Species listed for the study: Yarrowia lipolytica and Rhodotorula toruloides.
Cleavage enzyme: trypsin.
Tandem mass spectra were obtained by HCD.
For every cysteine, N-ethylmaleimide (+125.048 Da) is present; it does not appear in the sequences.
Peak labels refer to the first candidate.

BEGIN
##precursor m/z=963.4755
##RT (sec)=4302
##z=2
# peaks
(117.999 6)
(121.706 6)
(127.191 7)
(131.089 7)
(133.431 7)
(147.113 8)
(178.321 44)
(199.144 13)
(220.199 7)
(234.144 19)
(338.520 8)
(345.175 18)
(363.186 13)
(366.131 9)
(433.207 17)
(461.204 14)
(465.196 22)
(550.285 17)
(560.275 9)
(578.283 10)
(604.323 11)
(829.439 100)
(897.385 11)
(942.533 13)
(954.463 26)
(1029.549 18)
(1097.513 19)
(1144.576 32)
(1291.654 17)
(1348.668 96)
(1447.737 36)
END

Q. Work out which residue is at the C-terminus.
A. The residue is lysine (K).

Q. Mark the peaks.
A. 147.113 (y1), 234.144 (y2), 345.175 (y3-H2O), 363.186 (y3), 366.131 (int. N(deam)SY), 461.204 (b4-H2O), 465.196 (int. N(deam)SYV), 550.285 (a5), 560.275 (b5-H2O), 578.283 (b5), 604.323 (y5), 829.439 (y7), 897.385 (b8), 942.533 (y8), 954.463 (prec-H2O^2), 1029.549 (y9), 1097.513 (b10), 1144.576 (y10), 1291.654 (y11), 1348.668 (y12), 1447.737 (y13)

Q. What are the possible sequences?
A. LN(deam)SYVGFDSLPQQIESK
Estimated probability: 95%

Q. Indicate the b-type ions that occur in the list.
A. b5, b8 and b10.